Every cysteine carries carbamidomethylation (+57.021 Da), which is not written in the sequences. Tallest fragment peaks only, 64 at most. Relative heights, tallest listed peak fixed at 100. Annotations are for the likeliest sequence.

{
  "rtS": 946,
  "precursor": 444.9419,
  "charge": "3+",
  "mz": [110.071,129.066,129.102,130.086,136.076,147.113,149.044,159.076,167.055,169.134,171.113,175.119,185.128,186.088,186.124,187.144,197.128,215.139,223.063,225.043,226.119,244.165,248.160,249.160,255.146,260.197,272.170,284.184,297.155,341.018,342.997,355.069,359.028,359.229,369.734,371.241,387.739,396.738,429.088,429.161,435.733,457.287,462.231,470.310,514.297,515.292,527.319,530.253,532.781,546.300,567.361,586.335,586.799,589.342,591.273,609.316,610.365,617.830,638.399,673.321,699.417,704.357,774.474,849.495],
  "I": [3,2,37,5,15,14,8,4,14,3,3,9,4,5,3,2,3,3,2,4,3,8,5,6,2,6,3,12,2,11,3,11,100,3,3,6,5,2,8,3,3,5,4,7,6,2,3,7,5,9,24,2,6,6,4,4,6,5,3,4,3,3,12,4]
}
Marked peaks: 175.119: y1 +R | 272.170: y2 +P | 371.241: y3 +V | 186.124: y3^2 | 470.310: y4 +V | 567.361: y5 +P | 284.184: y5^2 | 638.399: y6 +A | 849.495: y8 +PN | 610.365: y11^2 +KKN | 255.146: y2-NH3
Possible identities:
1. IKKNPNAPVVPR (99%)
PTMs: none; Molecular formula: C60H105N19O15; Calculated mass: 1331.8038 Da; Error: +0.1 ppm; Explained intensity: 16%; From protein: Alpha-1,4 glucan phosphorylase (100117812, A0A7M7H8P1); Position in protein: 591-602; Observed mass: 1331.804 Da; Order not fixed by the main ion series: K2-N4, P5-N6

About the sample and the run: Material from Nasonia vitripennis was analysed. Digestion enzyme: trypsin. Spectra were acquired on Q Exactive HF.